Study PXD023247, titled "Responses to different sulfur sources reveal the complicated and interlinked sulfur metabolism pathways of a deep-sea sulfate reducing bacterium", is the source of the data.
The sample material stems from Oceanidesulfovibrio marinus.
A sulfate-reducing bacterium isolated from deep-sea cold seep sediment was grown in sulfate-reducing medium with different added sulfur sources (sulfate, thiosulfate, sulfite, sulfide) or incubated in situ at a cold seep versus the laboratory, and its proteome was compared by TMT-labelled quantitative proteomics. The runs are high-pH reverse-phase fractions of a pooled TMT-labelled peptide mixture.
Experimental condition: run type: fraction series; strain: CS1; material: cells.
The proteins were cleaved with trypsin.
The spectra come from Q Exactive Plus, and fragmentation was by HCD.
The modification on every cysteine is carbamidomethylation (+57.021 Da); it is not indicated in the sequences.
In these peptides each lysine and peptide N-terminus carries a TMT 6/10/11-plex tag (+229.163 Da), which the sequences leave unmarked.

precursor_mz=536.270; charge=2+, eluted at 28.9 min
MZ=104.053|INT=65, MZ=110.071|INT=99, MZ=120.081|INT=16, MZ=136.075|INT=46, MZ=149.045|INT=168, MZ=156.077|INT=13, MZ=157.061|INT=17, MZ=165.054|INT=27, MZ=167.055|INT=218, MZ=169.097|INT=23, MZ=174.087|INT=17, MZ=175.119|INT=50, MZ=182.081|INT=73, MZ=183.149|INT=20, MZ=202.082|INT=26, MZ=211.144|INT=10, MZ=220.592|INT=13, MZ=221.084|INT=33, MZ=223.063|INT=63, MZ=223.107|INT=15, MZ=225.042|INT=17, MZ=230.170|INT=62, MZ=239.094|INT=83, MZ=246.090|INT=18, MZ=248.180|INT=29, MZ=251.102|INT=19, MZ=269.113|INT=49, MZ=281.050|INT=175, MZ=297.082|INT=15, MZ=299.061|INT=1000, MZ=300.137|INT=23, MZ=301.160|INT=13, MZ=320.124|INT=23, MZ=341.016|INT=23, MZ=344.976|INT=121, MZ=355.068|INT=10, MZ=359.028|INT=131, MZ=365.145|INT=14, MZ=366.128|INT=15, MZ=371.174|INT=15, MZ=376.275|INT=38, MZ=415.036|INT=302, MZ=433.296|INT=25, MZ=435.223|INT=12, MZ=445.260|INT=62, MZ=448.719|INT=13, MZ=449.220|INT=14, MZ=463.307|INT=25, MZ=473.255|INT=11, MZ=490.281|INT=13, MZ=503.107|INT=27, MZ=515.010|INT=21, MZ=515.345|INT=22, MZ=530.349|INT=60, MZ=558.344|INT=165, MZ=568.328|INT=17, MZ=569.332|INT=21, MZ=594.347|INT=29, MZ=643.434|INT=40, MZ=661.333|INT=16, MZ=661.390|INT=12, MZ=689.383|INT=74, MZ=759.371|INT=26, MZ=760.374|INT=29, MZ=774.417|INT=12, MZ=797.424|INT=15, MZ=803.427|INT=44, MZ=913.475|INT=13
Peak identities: 182.08 [y1 +Y] | 269.11 [y2 +S] | 445.26 [b3 +GTG] | 558.34 [b4 +I] | 689.38 [b5 +M] | 803.43 [b6 +N] | 251.10 [y2-H2O] | 365.15 [y3-H2O] | 366.13 [y3-NH3] | 530.35 [a4] | 661.39 [a5] | 104.05 [Imm-M] | 136.08 [Imm-Y] | 230.17 [intact tag]
Sequence: GTGIMNSY, probability 99%
PTMs: only the fixed ones
Elemental formula: C43[13C]4H75N10[15N]O15S
Calculated monoisotopic mass: 1070.5269 Da
Bonds covered: 5 of 7
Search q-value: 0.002
Source protein: Large ribosomal subunit assembly factor BipA (typA, A0A6P1ZH34)
Position in protein: 461-468
Organism: Oceanidesulfovibrio marinus
Residues the ladder does not order: G1-G3